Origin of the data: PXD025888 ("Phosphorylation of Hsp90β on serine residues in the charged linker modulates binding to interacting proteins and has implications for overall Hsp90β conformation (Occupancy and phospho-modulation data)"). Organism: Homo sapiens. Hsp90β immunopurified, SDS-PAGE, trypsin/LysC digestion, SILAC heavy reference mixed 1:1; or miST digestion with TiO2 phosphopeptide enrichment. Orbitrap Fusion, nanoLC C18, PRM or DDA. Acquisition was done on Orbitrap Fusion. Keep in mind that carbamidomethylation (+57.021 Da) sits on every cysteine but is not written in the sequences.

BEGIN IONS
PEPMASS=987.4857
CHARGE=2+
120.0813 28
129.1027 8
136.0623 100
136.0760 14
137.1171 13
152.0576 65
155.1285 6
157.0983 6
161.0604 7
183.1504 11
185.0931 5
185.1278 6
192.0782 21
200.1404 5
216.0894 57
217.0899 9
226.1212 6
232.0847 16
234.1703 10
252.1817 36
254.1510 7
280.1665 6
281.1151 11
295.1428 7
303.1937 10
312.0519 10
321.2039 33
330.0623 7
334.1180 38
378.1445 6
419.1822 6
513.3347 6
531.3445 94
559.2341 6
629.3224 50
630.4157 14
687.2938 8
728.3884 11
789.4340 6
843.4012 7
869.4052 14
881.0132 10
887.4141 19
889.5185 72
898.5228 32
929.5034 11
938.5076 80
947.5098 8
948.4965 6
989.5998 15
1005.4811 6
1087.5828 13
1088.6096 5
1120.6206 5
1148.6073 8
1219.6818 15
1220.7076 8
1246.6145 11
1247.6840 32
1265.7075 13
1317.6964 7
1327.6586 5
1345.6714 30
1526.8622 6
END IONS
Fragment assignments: 155.13 = y1 +K(+8); 252.18 = y2 +P; 419.18 = y3 +S(ph); 629.32 = y5 +PL; 728.39 = y6 +V; 1087.58 = y9 +PYV; 334.12 = b2 +R(+10)S(ph); 559.23 = b4 +PQ; 687.29 = b5 +Q; 887.41 = b7 +TV; 1246.61 = b10 +PYV; 1345.67 = b11 +V; 137.12 = y1-H2O; 234.17 = y2-H2O; 321.20 = y3-H3PO4; 531.34 = y5-H3PO4; 630.42 = y6-H3PO4; 989.60 = y9-H3PO4; 789.43 = b7-H3PO4; 869.41 = b7-H2O; 1148.61 = b10-H3PO4; 1247.68 = b11-H3PO4; 1327.66 = b11-H2O; 938.51 = prec-H3PO4 2+; 226.12 = int PQ; 378.14 = int PLS(ph); 136.08 = immonium Y
Potential peptides:
1. R(+10)S(ph)PQQTVPYVVPLS(ph)PK(+8), 98%
Formula: C70[13C]12H136N16[15N]6O29P2
Source protein: Sex comb on midleg-like protein 2 (SCML2, Q9UQR0)
Location: 498-513
Taxon: Homo sapiens
Stretches of unproven order: R1-S2, P3-Q4, T6-V7, P8-V10, P12-L13